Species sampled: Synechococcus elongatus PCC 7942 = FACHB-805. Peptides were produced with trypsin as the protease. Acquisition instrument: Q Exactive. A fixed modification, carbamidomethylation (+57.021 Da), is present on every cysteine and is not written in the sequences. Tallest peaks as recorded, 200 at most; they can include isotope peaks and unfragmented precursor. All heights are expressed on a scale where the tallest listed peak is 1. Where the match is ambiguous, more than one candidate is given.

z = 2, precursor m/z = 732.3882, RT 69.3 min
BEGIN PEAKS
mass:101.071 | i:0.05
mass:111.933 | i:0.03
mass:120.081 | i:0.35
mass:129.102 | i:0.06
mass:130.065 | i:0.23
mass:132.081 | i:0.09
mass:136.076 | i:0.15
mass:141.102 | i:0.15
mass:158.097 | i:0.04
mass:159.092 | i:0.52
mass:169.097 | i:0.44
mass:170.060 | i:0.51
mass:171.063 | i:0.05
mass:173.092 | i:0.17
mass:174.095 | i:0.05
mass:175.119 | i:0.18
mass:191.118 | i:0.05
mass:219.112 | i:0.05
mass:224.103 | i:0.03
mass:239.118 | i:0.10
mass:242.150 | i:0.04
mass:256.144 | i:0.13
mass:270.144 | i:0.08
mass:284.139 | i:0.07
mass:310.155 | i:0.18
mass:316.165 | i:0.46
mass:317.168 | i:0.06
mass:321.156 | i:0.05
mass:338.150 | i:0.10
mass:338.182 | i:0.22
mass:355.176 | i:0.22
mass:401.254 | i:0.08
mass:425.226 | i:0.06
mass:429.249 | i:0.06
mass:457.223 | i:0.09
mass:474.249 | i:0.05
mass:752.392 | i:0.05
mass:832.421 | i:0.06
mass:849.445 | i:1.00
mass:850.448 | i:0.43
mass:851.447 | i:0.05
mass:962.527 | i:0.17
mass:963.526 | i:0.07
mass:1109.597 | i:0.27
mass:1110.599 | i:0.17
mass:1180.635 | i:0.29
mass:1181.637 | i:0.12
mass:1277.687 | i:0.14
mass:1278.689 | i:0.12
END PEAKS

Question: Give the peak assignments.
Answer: 849.445 y7, 159.092 imm(W), 316.165 PAF internal, 169.097 PA internal, 850.448 y7 13C, 120.081 imm(F), 1180.635 y10, 1109.597 y9, 338.182 y2, 355.176 b3, 175.119 y1, 962.527 y8, 1110.599 y9 13C, 173.092 AT internal, 136.076 imm(Y), 141.102 PA-CO internal, 1277.687 y11, 256.144 a2, 1278.689 y11 13C, 1181.637 y10 13C, 270.144 PAT internal, 963.526 y8 13C, 284.139 b2, 429.249 PAFL internal, 425.226 y7²⁺, 317.168 PAF internal 13C, 832.421 y7-NH3, 219.112 AF internal, 321.156 y2-NH3, 174.095 AT internal 13C, 851.447 y7 13C2, 752.392 y6, 191.118 AF-CO internal

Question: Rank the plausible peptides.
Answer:
1) WPAFLPATLEYR (99%)

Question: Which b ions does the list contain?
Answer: b2 and b3.

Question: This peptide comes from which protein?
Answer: Plastid lipid-associated protein/fibrillin conserved domain-containing protein (Synpcc7942_0341, Q31RE6), residues 61 to 72.